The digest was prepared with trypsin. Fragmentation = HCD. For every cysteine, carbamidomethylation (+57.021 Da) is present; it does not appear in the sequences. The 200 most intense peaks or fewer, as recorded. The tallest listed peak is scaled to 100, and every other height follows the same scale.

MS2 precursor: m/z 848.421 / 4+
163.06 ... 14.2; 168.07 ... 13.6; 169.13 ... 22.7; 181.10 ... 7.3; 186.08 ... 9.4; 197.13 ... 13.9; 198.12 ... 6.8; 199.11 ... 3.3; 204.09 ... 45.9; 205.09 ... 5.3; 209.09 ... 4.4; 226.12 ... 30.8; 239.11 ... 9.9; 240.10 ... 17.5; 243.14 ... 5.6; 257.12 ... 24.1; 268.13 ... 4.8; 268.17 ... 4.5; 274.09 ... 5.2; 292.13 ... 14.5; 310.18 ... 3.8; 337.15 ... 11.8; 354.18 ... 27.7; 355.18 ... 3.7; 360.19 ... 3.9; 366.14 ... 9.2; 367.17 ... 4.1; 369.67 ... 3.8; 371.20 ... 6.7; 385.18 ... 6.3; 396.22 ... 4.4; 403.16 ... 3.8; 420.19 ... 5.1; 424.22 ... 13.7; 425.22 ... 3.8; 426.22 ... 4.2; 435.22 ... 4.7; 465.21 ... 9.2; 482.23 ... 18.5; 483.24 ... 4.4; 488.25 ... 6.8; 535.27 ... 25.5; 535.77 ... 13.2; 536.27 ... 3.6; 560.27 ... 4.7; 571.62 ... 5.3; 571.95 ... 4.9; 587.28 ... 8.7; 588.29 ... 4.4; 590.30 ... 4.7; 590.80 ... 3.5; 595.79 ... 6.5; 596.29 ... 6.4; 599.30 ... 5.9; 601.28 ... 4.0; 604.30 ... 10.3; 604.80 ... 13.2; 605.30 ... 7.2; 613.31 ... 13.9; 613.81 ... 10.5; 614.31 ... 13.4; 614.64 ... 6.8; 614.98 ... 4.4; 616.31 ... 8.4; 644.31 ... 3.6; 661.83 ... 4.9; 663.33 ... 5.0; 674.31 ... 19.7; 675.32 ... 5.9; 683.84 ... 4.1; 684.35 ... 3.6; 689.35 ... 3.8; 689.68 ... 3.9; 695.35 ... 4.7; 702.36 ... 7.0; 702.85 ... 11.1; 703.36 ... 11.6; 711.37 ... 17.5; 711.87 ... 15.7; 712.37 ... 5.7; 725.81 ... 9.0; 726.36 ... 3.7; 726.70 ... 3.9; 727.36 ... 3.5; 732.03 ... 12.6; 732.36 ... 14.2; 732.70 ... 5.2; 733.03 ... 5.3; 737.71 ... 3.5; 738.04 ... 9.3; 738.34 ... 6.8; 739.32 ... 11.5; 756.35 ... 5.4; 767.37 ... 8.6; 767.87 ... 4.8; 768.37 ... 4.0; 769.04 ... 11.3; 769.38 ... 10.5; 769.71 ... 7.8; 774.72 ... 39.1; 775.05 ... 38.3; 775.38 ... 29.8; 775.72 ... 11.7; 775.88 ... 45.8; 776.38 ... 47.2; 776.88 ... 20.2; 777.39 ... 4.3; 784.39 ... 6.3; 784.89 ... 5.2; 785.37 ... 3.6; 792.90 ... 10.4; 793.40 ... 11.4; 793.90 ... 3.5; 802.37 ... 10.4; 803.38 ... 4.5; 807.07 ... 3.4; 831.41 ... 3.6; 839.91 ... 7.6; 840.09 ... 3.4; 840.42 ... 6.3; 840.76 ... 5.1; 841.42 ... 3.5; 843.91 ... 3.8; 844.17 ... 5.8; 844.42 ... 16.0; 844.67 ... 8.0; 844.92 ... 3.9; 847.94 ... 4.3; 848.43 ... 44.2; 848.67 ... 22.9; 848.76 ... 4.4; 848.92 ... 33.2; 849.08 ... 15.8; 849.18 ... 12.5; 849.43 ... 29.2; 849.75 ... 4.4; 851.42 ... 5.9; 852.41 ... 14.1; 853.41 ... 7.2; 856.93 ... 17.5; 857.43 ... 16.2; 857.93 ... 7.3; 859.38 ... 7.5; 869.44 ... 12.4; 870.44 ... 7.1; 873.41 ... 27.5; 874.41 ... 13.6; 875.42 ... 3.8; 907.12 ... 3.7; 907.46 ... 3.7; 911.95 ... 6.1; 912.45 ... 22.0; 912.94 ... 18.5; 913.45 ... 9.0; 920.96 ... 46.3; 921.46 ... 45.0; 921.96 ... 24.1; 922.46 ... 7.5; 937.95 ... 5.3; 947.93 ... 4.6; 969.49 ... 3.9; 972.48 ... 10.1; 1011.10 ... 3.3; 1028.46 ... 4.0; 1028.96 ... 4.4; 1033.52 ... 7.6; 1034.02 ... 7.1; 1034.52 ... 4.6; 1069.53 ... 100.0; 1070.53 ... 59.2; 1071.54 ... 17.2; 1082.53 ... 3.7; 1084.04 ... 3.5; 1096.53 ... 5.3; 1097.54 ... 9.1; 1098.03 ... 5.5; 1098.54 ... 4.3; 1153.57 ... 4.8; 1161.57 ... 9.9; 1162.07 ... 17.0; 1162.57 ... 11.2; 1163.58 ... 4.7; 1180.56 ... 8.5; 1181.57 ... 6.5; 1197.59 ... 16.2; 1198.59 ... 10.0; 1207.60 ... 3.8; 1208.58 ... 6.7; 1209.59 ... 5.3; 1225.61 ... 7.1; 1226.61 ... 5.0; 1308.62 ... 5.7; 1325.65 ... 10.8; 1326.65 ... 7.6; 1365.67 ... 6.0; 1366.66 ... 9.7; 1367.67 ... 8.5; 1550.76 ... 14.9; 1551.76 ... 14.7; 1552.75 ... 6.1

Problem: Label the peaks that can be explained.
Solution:
310.18 → y2+ +YK
424.22 → y4+ +GG
587.28 → y5+ +Y
674.31 → y6+ +S
802.37 → y7+ +Q
873.41 → y8+ +A
972.48 → y9+ +V
1069.53 → y10+ +P
535.27 → y10++
1197.59 → y11+ +Q
599.30 → y11++
1325.65 → y12+ +Q
663.33 → y12++
1550.76 → y14+ +PQ
775.88 → y14++
839.91 → y15++ +Q
257.12 → b2+ +QQ
385.18 → b3+ +Q
482.23 → b4+ +P
756.35 → b6+ +HH
869.44 → b7+ +I
435.22 → b7++
1225.61 → b11+
613.31 → b11++
661.83 → b12++ +P
711.37 → b13++ +V
792.90 → b14++ +Y
856.93 → b15++ +Q
571.62 → b15+++
920.96 → b16++ +Q
969.49 → b17++ +P
1033.52 → b18++ +Q
1097.54 → b19++ +Q
732.03 → b19+++
1161.57 → b20++ +Q
774.72 → b20+++
807.07 → b21+++ +P
840.09 → b22+++ +V
1180.56 → y11-NH3+
590.30 → y11-H2O++
1308.62 → y12-NH3+
767.37 → y14-NH3++
831.41 → y15-NH3++
1153.57 → y21-H2O++
239.11 → b2-H2O+
240.10 → b2-NH3+
367.17 → b3-H2O+
465.21 → b4-NH3+
601.28 → b5-H2O+
738.34 → b6-H2O+
739.32 → b6-NH3+
369.67 → b6-H2O++
851.42 → b7-H2O+
852.41 → b7-NH3+
426.22 → b7-H2O++
1207.60 → b11-H2O+
1208.58 → b11-NH3+
604.30 → b11-H2O++
604.80 → b11-NH3++
702.36 → b13-H2O++
702.85 → b13-NH3++
784.39 → b14-NH3++
911.95 → b16-H2O++
912.45 → b16-NH3++
843.91 → prec-H2O++++
844.17 → prec-NH3++++
169.13 → internal-PV-CO
181.10 → internal-PT-H2O
197.13 → internal-PV
198.12 → internal-QP-CO
199.11 → internal-PT
226.12 → internal-QP
268.17 → internal-APV
292.13 → internal-YQ
354.18 → internal-QQP
360.19 → internal-PVY
396.22 → internal-QPVA
420.19 → internal-YQQ
488.25 → internal-PVYQ
616.31 → internal-PVYQQ
355.18 → internal-QQP isotope
425.22 → y4+ isotope
483.24 → b4+ isotope
535.77 → y10++ isotope
536.27 → y10++ 2nd isotope
571.95 → b15+++ isotope
588.29 → y5+ isotope
590.80 → y11-H2O++ isotope
605.30 → b11-NH3++ isotope
613.81 → b11++ isotope
614.31 → b11++ 2nd isotope
675.32 → y6+ isotope
703.36 → b13-NH3++ isotope
711.87 → b13++ isotope
712.37 → b13++ 2nd isotope
732.36 → b19+++ isotope
732.70 → b19+++ 2nd isotope
733.03 → b19+++ 3rd isotope
767.87 → y14-NH3++ isotope
768.37 → y14-NH3++ 2nd isotope
775.05 → b20+++ isotope
775.38 → b20+++ 2nd isotope
775.72 → b20+++ 3rd isotope
776.38 → y14++ isotope
776.88 → y14++ 2nd isotope
777.39 → y14++ 3rd isotope
784.89 → b14-NH3++ isotope
793.40 → b14++ isotope
793.90 → b14++ 2nd isotope
803.38 → y7+ isotope
840.42 → b22+++ isotope
844.42 → prec-NH3++++ isotope
844.67 → prec-NH3++++ 2nd isotope
844.92 → prec-NH3++++ 3rd isotope
853.41 → b7-NH3+ isotope
857.43 → b15++ isotope
857.93 → b15++ 2nd isotope
870.44 → b7+ isotope
874.41 → y8+ isotope
875.42 → y8+ 2nd isotope
912.94 → b16-NH3++ isotope
913.45 → b16-NH3++ 2nd isotope
921.46 → b16++ isotope
921.96 → b16++ 2nd isotope
922.46 → b16++ 3rd isotope
1034.02 → b18++ isotope
1034.52 → b18++ 2nd isotope
1070.53 → y10+ isotope
1071.54 → y10+ 2nd isotope
1098.03 → b19++ isotope
1098.54 → b19++ 2nd isotope
1162.07 → b20++ isotope
1162.57 → b20++ 2nd isotope
1181.57 → y11-NH3+ isotope
1198.59 → y11+ isotope
1209.59 → b11-NH3+ isotope
1226.61 → b11+ isotope
1326.65 → y12+ isotope
1551.76 → y14+ isotope
1552.75 → y14+ 2nd isotope

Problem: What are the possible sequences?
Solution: QQQPHHIPTSAPVYQQPQQQPVAQSYGGYK
Chance of being right: 0.99
Competing matches: n/a

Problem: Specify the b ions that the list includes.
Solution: b2, b3, b4, b6, b7, b11, b12, b13, b14, b15, b16, b17, b18, b19, b20, b21 and b22.

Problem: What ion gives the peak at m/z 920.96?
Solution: m/z 920.96, ion b16++, the first 16 residues (QQQPHHIPTSAPVYQQ), charge 2+.

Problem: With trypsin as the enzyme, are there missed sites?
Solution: There are none.

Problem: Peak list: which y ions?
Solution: y2, y4, y5, y6, y7, y8, y9, y10, y11, y12, y14 and y15.